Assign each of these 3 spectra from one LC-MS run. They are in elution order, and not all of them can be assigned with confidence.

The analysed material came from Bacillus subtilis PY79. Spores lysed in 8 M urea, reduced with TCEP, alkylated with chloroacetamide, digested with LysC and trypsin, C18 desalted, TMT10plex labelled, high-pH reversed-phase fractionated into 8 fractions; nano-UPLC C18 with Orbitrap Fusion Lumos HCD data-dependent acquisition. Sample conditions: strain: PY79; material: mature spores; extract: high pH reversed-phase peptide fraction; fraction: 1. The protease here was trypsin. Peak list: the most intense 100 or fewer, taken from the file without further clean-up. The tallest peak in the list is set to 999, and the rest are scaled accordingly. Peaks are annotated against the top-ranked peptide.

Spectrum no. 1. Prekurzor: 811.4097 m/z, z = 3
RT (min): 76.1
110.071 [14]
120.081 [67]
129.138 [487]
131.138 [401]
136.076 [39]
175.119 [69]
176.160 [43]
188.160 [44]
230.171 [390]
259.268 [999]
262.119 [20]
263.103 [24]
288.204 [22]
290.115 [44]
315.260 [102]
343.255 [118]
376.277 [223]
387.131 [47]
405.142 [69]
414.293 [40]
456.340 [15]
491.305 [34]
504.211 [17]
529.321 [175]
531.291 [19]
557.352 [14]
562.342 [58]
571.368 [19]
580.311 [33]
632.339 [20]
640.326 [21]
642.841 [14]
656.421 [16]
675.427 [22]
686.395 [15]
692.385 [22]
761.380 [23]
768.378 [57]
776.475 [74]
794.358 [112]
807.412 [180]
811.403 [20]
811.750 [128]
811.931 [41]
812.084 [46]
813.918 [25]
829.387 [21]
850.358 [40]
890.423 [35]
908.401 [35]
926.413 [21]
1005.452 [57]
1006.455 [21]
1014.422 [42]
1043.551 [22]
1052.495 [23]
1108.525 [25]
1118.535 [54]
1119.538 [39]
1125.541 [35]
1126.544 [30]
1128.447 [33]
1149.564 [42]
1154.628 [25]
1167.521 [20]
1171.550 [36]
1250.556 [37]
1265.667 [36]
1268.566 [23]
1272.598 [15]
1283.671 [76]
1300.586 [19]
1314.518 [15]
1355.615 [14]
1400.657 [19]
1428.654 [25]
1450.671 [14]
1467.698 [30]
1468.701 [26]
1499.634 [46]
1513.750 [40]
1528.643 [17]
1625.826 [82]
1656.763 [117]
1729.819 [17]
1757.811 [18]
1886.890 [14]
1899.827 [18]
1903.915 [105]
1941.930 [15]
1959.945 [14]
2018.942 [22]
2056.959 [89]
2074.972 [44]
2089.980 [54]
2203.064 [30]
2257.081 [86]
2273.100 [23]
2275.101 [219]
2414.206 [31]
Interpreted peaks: 376.28 y1 +K[+229.1629], 491.31 y2 +D, 562.34 y3 +A, 675.43 y4 +I, 776.48 y5 +T, 1283.67 y9, 1625.83 y12 +IND, 1903.92 y14 +YD, 2018.94 y15 +D, 2089.98 y16 +A, 343.26 b1 +[+229.1629]-L, 414.29 b2 +A, 529.32 b3 +D, 692.39 b4 +Y, 807.41 b5 +D, 1149.56 b8 +IND, 1300.59 b9 +E[+21.9819], 1428.65 b10 +Q, 1656.76 b12 +LD, 1757.81 b13 +T, 1941.93 b15 +IA, 2056.96 b16 +D, 1265.67 y9-18, 1886.89 y14-17, 315.26 a1, 1272.60 a9, 1400.66 a10, 1729.82 a13, 136.08 imm(Y), 230.17 tag ion, 129.14 tag reporter, 131.14 tag reporter
First choice: [+229.1629]-LADYDINDEQLDTIADK[+229.1629] + a sodium ion in place of a proton (+21.982 Da) (site open)
Confidence in the match: very likely
Source protein: Probable NADH-dependent butanol dehydrogenase 1 (yugJ, O05239)

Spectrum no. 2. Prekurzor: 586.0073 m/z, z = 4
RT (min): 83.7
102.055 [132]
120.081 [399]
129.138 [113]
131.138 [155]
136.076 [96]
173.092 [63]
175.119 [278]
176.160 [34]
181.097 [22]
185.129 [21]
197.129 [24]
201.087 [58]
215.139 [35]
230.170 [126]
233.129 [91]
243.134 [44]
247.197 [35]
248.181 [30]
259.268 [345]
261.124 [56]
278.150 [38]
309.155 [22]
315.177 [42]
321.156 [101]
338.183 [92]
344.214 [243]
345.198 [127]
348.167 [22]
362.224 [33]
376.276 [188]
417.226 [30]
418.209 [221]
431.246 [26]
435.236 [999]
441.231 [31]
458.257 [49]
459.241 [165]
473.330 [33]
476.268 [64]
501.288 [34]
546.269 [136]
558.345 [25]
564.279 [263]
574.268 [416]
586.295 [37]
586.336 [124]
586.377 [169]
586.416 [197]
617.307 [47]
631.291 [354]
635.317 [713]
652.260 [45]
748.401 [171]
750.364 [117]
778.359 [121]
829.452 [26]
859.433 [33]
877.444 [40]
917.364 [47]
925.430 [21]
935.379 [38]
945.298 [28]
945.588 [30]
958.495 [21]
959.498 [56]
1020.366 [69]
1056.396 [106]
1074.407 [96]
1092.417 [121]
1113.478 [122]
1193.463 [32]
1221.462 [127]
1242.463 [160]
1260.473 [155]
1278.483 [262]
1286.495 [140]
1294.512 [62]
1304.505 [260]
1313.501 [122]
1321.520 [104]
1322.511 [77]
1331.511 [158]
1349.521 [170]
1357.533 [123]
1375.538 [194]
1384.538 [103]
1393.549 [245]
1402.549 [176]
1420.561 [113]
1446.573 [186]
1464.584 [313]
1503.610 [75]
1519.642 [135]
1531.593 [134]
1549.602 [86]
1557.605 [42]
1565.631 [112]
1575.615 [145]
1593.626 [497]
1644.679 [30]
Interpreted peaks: 175.12 y1 +R, 338.18 y2 +Y, 435.24 y3 +P, 564.28 y4 +E, 635.32 y5 +A, 748.40 y6 +I, 877.44 y7 +E, 345.20 b1 +[+229.1629]-D, 459.24 b2 +N, 574.27 b3 +D, 631.29 b4 +G, 778.36 b5 +F, 925.43 b6 +F, 1092.42 b7 +E[+37.9469], 1221.46 b8 +E, 1393.55 b10 +TA, 1464.58 b11 +A, 1593.63 b12 +E, 321.16 y2-17, 417.23 y3-18, 418.21 y3-17, 617.31 y5-18, 309.16 y5-18^2, 859.43 y7-18, 441.23 b2-18, 1074.41 b7-18, 1304.51 b9-18, 1375.54 b10-18, 1446.57 b11-18, 1575.62 b12-18, 431.25 a2, 546.27 a3, 750.36 a5, 1193.46 a8, 1565.63 a12, 173.09 internal-TA, 185.13 internal-IA, 201.09 internal-AE, 215.14 internal-EI-28, 233.13 internal-PY-28, 243.13 internal-EI, 261.12 internal-PY, 102.06 imm(E), 120.08 imm(F), 136.08 imm(Y), 230.17 tag ion, 129.14 tag reporter, 131.14 tag reporter
First choice: [+229.1629]-DNDGFFEETAAEIAEPYR with a calcium ion in place of two protons (+37.947 Da); the site is not settled
Confidence in the match: very likely
Source protein: Uncharacterized protein YqfX (yqfX, P54481)

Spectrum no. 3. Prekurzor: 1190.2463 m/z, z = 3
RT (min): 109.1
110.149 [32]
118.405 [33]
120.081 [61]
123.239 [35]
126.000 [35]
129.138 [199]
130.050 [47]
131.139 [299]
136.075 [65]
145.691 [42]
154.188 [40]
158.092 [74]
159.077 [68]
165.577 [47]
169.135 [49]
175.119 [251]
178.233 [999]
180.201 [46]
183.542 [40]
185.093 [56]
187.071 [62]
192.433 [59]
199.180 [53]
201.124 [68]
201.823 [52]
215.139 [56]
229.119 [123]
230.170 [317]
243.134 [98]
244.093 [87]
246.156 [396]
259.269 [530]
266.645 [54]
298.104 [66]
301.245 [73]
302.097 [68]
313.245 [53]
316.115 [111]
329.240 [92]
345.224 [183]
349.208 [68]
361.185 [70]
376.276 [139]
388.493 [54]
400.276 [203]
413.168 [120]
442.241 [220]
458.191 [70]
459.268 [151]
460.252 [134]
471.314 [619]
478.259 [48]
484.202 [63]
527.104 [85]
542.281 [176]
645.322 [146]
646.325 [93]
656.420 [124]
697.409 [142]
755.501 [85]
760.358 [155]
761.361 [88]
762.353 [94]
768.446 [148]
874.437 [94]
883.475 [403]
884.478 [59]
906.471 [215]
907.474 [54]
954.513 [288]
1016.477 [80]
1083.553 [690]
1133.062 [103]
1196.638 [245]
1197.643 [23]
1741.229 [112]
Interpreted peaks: 175.12 y1 +R, 246.16 y2 +A, 361.19 y3 +N[+0.9840], 460.25 y4 +V, 760.36 y7 +NAD, 329.24 b1 +[+229.1629]-V, 400.28 b2 +A, 471.31 b3 +A, 697.41 b5 +PE, 768.45 b6 +A, 883.48 b7 +D, 954.51 b8 +A, 1083.55 b9 +E, 1196.64 b10 +L, 158.09 y1-17, 442.24 y4-18, 301.25 a1, 159.08 internal-AD-28, 187.07 internal-AD, 201.12 internal-SL, 215.14 internal-EL-28, 229.12 internal-ID, 243.13 internal-EL, 244.09 internal-DQ, 298.10 internal-EAD-18, 316.12 internal-EAD, 413.17 internal-PEAD, 484.20 internal-PEADA, 230.17 tag ion, 129.14 tag reporter, 131.14 tag reporter, 761.36 y7 isotope, 884.48 b7 isotope, 1197.64 b10 isotope
First choice: [+229.1629]-VAAPEADAELIDLDQAIEEGAEESLNADVN[+0.9840]AR
Confidence in the match: long shot